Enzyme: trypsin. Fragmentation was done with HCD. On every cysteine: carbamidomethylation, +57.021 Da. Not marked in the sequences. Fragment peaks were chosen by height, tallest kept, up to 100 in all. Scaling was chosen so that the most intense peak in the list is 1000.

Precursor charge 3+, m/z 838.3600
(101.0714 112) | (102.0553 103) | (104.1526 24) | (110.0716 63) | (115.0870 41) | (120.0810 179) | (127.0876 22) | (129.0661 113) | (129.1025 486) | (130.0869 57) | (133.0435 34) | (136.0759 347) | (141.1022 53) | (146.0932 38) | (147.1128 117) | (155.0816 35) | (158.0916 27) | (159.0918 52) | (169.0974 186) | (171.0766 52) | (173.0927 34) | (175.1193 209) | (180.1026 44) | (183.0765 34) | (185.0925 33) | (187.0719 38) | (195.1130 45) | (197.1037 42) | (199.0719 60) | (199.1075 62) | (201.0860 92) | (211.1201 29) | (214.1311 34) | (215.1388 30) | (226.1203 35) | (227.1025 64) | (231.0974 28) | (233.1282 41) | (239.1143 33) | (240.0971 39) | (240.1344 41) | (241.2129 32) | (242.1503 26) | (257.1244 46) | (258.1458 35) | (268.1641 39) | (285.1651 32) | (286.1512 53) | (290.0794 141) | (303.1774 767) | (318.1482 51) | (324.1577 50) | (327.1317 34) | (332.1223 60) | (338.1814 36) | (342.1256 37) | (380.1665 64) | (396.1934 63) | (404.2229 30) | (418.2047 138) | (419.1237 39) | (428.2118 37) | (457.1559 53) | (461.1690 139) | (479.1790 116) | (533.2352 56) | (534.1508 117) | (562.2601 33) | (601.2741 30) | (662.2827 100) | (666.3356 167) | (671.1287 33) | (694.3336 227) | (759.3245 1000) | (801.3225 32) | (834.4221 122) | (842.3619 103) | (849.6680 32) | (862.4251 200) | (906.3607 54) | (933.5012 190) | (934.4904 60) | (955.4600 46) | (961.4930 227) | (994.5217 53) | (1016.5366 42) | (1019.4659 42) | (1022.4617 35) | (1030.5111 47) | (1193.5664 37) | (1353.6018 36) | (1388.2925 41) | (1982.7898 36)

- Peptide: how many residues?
  21 residues.

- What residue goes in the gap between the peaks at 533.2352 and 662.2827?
  Spacing 129.0475 -> glutamate (E), residue mass 129.0426.

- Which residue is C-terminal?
  R (arginine).

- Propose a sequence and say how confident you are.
  GRPYGYPAVCEEDLM(ox)PEDDQR (very strong)

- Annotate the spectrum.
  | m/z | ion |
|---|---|
| 101.07 | immonium Q |
| 102.06 | immonium E |
| 133.04 | immonium C(cam) |
| 136.08 | immonium Y |
| 141.10 | PA-CO internal |
| 158.09 | y1-NH3 |
| 169.10 | PA internal |
| 175.12 | y1 |
| 197.10 | b2-NH3 |
| 199.11 | PE-CO internal |
| 214.13 | b2 |
| 227.10 | PE internal |
| 268.16 | PAV internal |
| 285.17 | y2-H2O |
| 286.15 | y2-NH3 |
| 290.08 | CE internal |
| 303.18 | y2 |
| 318.15 | PYG internal |
| 380.17 | y6 2+ |
| 396.19 | b7 2+ |
| 418.20 | y3 |
| 419.12 | CEE internal |
| 457.16 | PEDD internal |
| 533.24 | y4 |
| 534.15 | CEED internal |
| 662.28 | y5 |
| 666.34 | a6 |
| 694.33 | b6 |
| 759.32 | y6 |
| 834.42 | a8 |
| 842.36 | y7-CH4SO |
| 862.43 | b8 |
| 906.36 | y7 |
| 933.50 | a9 |
| 961.49 | b9 |
| 1019.47 | y8 |
| 1982.79 | y16 |

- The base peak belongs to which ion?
  For m/z 759.3245, the assignment is y6: the last 6 residues (PEDDQR), charge 1+.